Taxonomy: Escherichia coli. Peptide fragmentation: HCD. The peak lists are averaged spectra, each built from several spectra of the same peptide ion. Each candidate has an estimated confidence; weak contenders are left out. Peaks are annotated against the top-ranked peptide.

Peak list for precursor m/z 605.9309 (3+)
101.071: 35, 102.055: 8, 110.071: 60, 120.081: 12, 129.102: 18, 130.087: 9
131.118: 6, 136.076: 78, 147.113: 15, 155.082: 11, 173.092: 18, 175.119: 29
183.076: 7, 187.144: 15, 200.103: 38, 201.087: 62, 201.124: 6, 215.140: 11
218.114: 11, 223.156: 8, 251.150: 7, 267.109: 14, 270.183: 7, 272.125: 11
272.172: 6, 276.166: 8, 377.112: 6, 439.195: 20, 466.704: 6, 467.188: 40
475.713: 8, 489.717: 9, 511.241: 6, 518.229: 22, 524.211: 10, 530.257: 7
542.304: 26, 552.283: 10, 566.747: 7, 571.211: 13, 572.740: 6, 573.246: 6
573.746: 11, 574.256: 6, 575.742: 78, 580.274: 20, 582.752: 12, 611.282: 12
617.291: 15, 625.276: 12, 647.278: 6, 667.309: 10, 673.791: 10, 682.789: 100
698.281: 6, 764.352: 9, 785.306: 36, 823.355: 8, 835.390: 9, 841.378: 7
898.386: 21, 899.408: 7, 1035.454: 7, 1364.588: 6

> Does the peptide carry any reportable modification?
Modifications to report: none.

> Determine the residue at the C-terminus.
Alanine, i.e. A.

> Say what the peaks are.
101.071 is immonium Q; 102.055 is immonium E; 110.071 is immonium H; 136.076 is immonium Y; 173.092 is a2; 183.076 is b2-H2O; 200.103 is y2-H2O; 201.087 is b2; 201.124 is int. IS; 218.114 is y2; 223.156 is int. HI-CO; 251.150 is int. HI; 267.109 is int. EH; 272.125 is y3-NH3; 439.195 is a4; 467.188 is b4; 489.717 is b9++; 518.229 is b10++; 552.283 is a5; 575.742 is b11++; 580.274 is b5; 625.276 is b12++; 667.309 is b6; 673.791 is b13-H2O++; 682.789 is b13++; 823.355 is b8-H2O; 841.378 is b8; 1035.454 is b10

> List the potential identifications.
{"AEEHISSSHGDVDYAQA": "99%"}

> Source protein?
ATP synthase epsilon chain (atpC, P0A6E6), residues 102 to 118.

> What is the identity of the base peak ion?
m/z 682.789 is assigned as b13++, that is, the first 13 residues (AEEHISSSHGDVD), charge 2+.